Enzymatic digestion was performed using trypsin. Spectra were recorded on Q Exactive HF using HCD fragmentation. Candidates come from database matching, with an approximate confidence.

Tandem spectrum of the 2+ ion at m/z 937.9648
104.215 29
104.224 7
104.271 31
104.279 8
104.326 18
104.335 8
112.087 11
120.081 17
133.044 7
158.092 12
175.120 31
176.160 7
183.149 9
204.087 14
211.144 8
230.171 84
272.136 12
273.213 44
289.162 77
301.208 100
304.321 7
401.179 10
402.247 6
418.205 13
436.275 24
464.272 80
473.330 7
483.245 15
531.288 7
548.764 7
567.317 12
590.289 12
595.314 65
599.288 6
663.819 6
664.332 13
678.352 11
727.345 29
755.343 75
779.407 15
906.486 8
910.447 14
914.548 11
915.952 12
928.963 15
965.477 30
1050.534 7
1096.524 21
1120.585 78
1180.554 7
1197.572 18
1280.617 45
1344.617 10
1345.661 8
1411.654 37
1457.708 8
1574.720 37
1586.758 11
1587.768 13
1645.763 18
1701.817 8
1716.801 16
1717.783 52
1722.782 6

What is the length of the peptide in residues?
14 residues.

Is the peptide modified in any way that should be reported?
Yes, this peptide has a TMT 6/10/11-plex tag on the N-terminus and carbamidomethylation on C4.

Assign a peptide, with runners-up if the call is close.
* (tmt)-AYMC(cam)PLMTFIEGGR	very strong

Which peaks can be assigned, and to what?
immonium R-17	112.087
immonium F	120.081
immonium C(cam)	133.044
y1-17	158.092
y1	175.120
int(PL-28)	183.149
int(PL)	211.144
tag ion	230.171
y3-17	272.136
a1	273.213
y3	289.162
b1	301.208
y4-17	401.179
y4	418.205
a2	436.275
b2	464.272
y5	531.288
a3	567.317
b3	595.314
y6	678.352
a4	727.345
b4	755.343
y7	779.407
y8	910.447
precursor-18^2	928.963
b6	965.477
b7	1096.524
y10	1120.585
b8	1197.572
y11	1280.617
b9	1344.617
y12	1411.654
b10	1457.708
y13	1574.720
b11	1586.758
b11+i	1587.768

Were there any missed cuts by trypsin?
None were missed.

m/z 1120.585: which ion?
At m/z 1120.585 the ion is y10, which denotes the last 10 residues (PLMTFIEGGR), charge 1+.

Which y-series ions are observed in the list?
y1, y3, y4, y5, y6, y7, y8, y10, y11, y12 and y13.

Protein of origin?
SEC24 homolog C, COPII coat complex component (Sec24c, A0A0G2K626), residues 454 to 467.